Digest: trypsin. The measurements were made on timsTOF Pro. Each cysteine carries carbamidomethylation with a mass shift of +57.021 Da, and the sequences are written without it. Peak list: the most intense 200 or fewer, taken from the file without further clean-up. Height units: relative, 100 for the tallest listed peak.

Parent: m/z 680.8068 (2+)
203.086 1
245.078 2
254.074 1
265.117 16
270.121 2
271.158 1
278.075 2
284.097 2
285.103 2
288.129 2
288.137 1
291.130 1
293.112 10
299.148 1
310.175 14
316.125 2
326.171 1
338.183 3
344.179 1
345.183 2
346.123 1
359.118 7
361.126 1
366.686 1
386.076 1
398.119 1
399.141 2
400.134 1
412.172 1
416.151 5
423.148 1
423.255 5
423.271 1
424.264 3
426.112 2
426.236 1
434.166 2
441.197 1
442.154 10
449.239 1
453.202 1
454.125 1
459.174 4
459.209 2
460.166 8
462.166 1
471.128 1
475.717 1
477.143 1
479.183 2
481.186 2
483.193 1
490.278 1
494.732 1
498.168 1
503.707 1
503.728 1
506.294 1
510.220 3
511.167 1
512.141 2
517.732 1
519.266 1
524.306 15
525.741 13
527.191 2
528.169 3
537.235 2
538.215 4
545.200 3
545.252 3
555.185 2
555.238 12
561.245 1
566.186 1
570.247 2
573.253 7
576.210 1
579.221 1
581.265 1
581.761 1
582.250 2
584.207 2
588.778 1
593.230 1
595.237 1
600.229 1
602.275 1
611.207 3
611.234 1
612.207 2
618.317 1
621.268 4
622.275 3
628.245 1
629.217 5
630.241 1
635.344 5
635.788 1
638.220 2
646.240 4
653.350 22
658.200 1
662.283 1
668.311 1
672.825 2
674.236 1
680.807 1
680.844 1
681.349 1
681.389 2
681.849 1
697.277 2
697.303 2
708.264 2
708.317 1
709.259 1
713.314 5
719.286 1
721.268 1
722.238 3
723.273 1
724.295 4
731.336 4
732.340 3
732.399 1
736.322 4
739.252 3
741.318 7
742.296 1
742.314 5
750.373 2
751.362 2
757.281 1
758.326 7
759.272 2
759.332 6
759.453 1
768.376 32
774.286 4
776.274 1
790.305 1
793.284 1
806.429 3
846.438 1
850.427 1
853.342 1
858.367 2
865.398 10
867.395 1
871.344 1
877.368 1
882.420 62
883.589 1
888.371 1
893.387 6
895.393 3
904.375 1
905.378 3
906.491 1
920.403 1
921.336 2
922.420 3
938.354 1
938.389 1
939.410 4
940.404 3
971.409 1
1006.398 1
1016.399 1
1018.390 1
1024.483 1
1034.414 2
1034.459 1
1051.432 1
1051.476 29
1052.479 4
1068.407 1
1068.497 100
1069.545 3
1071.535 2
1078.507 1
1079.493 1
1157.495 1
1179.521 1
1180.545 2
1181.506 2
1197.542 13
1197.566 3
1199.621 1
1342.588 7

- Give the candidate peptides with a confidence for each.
  1) YEWNDETLYK, probability 99%

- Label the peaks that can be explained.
  245.078 -> internal DE, 265.117 -> a2, 293.112 -> b2, 310.175 -> y2, 326.171 -> internal ETL-H2O, 344.179 -> internal ETL, 346.123 -> internal DET, 359.118 -> internal NDE, 423.255 -> y3, 459.209 -> internal DETL, 460.166 -> internal NDET, 506.294 -> y4-H2O, 524.306 -> y4, 525.741 -> y8-H2O²⁺, 545.200 -> internal EWND, 576.210 -> b4-NH3, 593.230 -> b4, 635.344 -> y5-H2O, 653.350 -> y5, 680.807 -> p²⁺, 708.264 -> b5, 750.373 -> y6-H2O, 768.376 -> y6, 865.398 -> y7-NH3, 882.420 -> y7, 921.336 -> b7-NH3, 938.354 -> b7, 1034.414 -> b8-NH3, 1051.432 -> b8, 1051.476 -> y8-NH3, 1052.479 -> y8-NH3 isotope, 1068.497 -> y8, 1179.521 -> y9-H2O, 1197.542 -> y9